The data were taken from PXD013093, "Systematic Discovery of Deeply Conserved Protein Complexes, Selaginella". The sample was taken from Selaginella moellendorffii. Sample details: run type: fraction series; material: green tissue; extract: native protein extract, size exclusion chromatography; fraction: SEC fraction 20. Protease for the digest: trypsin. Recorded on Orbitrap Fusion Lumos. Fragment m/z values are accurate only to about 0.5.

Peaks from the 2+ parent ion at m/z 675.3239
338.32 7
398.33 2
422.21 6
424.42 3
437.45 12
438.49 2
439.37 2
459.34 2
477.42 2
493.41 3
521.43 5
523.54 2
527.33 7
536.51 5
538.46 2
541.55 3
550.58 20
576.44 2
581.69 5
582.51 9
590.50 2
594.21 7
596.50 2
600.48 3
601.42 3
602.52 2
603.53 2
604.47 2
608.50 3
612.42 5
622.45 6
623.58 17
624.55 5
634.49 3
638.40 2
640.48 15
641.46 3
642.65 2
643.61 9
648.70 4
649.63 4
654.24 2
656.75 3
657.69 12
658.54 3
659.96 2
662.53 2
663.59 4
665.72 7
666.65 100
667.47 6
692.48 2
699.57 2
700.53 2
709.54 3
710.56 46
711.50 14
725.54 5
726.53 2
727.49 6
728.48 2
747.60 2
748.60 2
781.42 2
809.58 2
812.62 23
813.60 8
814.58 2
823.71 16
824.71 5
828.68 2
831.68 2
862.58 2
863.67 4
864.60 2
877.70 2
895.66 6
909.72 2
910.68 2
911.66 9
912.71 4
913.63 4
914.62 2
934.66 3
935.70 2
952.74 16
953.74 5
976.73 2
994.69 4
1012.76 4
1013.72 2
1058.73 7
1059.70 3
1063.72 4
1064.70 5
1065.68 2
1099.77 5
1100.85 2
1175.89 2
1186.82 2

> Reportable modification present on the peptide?
Yes, specifically oxidation on M3.

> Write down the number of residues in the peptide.
11 amino acid residues.

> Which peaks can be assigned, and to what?
y_2 +YR 338.32; y_3 +V 437.45; y_4 +V 536.51; y_5 +S 623.58; y_6 +S 710.56; y_7 +L 823.71; y_8 +E 952.74; y_9 +M[+15.9949] 1099.77; y_9 2+ 550.58; b_3 +YSM[+15.9949] 398.33; b_4 +E 527.33; b_5 +L 640.48; b_6 +S 727.49; b_9 +SVV 1012.76; y_8-H2O 934.66; b_5-H2O 622.45; b_6-H2O 709.54; b_8-H2O 895.66; b_9-H2O 994.69; a_5 612.42; parent-H2O 2+ 666.65; y_3 iso1 438.49; y_5 iso1 624.55; b_5 iso1 641.46; y_6 iso1 711.50; b_6 iso1 728.48; y_7 iso1 824.71; y_8 iso1 953.74; b_9 iso1 1013.72; y_9 iso1 1100.85

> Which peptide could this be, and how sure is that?
YSM[+15.9949]ELSSVVYR
Conf.: 0.99

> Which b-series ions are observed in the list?
b3, b4, b5, b6 and b9.

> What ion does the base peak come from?
m/z 666.65 is assigned as parent-H2O 2+, that is, the whole peptide after loss of water.